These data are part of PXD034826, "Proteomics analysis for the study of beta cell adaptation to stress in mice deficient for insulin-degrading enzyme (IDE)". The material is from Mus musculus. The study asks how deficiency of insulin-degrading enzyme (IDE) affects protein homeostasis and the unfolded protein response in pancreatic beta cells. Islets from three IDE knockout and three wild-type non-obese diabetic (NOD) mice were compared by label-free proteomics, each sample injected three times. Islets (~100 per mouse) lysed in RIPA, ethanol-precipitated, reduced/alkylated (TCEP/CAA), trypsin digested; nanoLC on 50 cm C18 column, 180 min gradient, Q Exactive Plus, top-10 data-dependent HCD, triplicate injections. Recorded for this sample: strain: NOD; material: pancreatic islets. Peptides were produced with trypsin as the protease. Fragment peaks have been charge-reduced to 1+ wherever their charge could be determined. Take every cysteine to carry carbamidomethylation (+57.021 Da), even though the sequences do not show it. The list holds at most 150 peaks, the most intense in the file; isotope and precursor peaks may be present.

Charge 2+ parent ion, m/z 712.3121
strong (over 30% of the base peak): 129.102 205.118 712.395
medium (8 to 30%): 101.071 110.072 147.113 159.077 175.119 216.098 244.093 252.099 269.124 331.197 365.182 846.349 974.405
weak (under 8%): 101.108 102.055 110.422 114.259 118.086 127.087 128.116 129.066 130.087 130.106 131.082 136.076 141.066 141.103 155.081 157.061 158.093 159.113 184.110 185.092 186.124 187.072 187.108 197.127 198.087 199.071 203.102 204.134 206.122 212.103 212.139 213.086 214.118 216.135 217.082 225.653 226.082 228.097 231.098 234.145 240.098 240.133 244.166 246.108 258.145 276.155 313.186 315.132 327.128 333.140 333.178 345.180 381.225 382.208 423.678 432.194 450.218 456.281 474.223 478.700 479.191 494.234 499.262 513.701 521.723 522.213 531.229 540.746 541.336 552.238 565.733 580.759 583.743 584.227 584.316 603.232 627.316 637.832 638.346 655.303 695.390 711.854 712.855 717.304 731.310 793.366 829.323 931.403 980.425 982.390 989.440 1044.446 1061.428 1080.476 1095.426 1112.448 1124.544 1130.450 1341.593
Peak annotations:
  118.086 y(1)
  205.118 y(2)
  276.155 y(3)
  450.218 y(5)
  244.093 b(2)
  717.304 b(6)
  846.349 b(7)
  423.678 b(7)(2+)
  974.405 b(8)
  1061.428 b(9)
  531.229 b(9)(2+)
  187.108 y(2)-H2O
  258.145 y(3)-H2O
  345.180 y(4)-H2O
  226.082 b(2)-H2O
  829.323 b(7)-NH3
  478.700 b(8)-H2O(2+)
  479.191 b(8)-NH3(2+)
  522.213 b(9)-H2O(2+)
  1130.450 b(10)-H2O
  565.733 b(10)-H2O(2+)
  216.098 a(2)
  228.097 int. SSA-H2O
  246.108 int. SSA
  333.140 int. SSAS
  474.223 int. EKSE
  101.071 imm(Q)
  101.108 imm(K)
  102.055 imm(E)
  206.122 y(2) 13C
Proposed sequence: NEKSEEEQSSASV
Certainty: 0.99
PTMs: none; Elemental formula: C55H90N16O28; Mass error: -1.0 ppm; Matched intensity: 25%; Bonds covered: 8 of 12; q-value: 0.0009; Species: Mus musculus; Precursor neutral mass: 1422.610 Da; Peptide ends: one end was not made by the enzyme